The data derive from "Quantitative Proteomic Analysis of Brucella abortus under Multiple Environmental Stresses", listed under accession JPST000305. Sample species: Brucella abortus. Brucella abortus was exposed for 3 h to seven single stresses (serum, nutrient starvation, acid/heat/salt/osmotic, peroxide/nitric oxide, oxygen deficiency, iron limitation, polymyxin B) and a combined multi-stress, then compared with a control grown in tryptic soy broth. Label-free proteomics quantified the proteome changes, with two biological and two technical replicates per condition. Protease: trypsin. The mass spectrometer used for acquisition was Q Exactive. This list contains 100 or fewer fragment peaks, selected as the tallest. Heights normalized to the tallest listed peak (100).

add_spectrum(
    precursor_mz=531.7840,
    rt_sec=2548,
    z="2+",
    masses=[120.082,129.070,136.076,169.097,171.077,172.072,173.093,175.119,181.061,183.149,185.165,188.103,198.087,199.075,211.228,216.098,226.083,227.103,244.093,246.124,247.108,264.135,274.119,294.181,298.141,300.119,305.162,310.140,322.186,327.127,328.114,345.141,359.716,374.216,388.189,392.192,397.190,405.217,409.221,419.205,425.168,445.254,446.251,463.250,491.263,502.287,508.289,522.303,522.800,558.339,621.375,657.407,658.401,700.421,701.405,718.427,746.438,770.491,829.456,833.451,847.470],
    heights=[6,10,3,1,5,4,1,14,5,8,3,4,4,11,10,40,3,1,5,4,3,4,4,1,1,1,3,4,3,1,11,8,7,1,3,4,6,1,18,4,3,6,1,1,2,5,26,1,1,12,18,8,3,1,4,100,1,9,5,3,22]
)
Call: TNEPIVSFR
Confidence: very strong, 99%
Competing matches: none in contention
Modifications: none; Formula: C47H75N13O15; Monoisotopic mass: 1061.5506 Da; Matched intensity: 70%; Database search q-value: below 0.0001; Order taken from the database: T1-N2
Peak annotations:
immonium F	120.082
y1	175.119
a2	188.103
b2-H2O	198.087
b2-NH3	199.075
b2	216.098
NE-H2O internal	226.083
EP internal	227.103
NE internal	244.093
y2-NH3	305.162
y2	322.186
b3-H2O	327.127
b3-NH3	328.114
b3	345.141
y6(2+)	359.716
y3-NH3	392.192
y3	409.221
b4-NH3	425.168
y4-NH3	491.263
y4	508.289
y5	621.375
y6-H2O	700.421
y6-NH3	701.405
y6	718.427
y7-H2O	829.456
y7	847.470
Further peaks fit a co-eluting peptide: QYLVLAAQR/2 at m/z 531.31, with y3 374.216, b3 405.217, y4 445.254, y5 558.339, y6 657.407, y7 770.491